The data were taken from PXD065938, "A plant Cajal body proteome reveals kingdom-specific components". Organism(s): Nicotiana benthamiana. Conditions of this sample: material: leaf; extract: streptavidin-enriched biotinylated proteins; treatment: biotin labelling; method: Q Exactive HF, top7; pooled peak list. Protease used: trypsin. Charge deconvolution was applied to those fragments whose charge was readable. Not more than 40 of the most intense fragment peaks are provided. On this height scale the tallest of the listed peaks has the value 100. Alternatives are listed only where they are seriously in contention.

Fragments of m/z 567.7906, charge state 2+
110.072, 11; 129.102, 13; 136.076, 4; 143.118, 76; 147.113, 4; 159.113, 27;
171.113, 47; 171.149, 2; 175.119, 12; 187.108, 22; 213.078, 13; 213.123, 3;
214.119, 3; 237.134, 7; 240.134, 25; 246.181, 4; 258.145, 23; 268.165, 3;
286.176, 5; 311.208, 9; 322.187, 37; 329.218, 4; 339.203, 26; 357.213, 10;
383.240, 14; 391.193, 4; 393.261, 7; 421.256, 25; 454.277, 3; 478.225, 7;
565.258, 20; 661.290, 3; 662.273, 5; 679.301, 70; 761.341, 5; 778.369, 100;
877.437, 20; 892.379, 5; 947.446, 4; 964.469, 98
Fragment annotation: 175.119 -> y1; 391.193 -> y3; 478.225 -> y4; 565.258 -> y5; 679.301 -> y6; 778.369 -> y7; 877.437 -> y8; 964.469 -> y9; 171.113 -> b2; 258.145 -> b3; 357.213 -> b4; 661.290 -> y6-18; 662.273 -> y6-17; 761.341 -> y7-17; 947.446 -> y9-17; 240.134 -> b3-18; 339.203 -> b4-18; 143.118 -> a2; 329.218 -> a4; 159.113 -> int. VS-28; 187.108 -> int. VS; 214.119 -> int. VN; 268.165 -> int. VSV-18; 286.176 -> int. VSV
Match: AVSVVNSSSER (prob. 99%)
Modified residues: none; Calculated monoisotopic mass: 1133.5677 Da; Matched intensity: 79%; Bond coverage: 8 of 10; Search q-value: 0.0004; From protein: Molybdopterin biosynthesis protein CNX1 (LOC104217267, A0A1U7VCJ1)